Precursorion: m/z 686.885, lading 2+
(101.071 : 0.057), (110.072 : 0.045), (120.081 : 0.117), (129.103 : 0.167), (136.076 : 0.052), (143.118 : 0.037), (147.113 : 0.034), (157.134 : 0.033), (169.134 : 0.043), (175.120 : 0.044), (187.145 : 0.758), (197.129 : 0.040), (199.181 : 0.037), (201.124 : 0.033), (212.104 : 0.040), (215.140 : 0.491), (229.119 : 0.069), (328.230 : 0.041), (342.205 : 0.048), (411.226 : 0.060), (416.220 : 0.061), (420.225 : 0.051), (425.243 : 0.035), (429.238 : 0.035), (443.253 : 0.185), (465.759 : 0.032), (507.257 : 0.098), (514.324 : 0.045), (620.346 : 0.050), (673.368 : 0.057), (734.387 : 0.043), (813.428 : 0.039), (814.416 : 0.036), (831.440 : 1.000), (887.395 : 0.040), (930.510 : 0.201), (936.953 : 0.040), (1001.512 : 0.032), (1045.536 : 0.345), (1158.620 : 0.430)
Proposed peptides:
* TLLDVPNLSSWK (0.99)
Modified residues: none; Backbone bonds with an ion: 9 of 11; Organism: Nitratidesulfovibrio vulgaris; Residues whose order the peaks leave open: T1-L2, S10-W11
Assignments: {"129.103": "y1-H2O", "147.113": "y1", "187.145": "a2", "197.129": "b2-H2O", "201.124": "int(LS)", "212.104": "int(PN)", "215.140": "b2", "229.119": "int(LD)", "342.205": "int(LLD)", "416.220": "y7++", "420.225": "y3", "425.243": "b4-H2O", "443.253": "b4", "465.759": "y8++", "507.257": "y4", "620.346": "y5", "734.387": "y6", "813.428": "y7-H2O", "814.416": "y7-NH3", "831.440": "y7", "930.510": "y8", "1045.536": "y9", "1158.620": "y10"}

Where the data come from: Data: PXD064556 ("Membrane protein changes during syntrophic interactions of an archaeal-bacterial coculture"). Organisms in this study: Nitratidesulfovibrio vulgaris str. Hildenborough and Methanococcus maripaludis S2. The peptides result from digestion with trypsin. Fragmentation by HCD; spectra measured on Orbitrap Exploris 480.